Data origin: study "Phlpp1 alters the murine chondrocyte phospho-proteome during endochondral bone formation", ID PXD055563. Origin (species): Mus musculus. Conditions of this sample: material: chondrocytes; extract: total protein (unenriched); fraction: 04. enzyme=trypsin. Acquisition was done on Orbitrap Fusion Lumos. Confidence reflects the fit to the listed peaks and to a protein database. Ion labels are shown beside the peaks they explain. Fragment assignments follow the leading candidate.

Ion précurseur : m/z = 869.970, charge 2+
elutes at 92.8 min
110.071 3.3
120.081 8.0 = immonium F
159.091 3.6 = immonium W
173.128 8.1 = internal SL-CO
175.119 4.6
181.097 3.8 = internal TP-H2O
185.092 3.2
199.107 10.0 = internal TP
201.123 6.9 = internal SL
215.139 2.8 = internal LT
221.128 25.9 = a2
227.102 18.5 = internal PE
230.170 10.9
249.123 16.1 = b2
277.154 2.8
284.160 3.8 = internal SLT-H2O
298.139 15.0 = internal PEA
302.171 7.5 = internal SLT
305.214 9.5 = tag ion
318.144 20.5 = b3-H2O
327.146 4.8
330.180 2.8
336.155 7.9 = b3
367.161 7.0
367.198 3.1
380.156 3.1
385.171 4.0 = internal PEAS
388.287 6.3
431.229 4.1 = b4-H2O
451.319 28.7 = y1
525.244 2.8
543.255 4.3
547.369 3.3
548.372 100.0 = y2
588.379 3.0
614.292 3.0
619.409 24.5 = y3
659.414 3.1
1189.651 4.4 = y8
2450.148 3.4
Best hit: TFSLTPEASWAPK(+304.21) (0.99)
Formula: C75[13C]7H124N16[15N]2O23 | Explained intensity: 82% | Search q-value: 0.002 | Organism: Mus musculus | Stretches of unproven order: T1-F2, L4-T5, P6-W10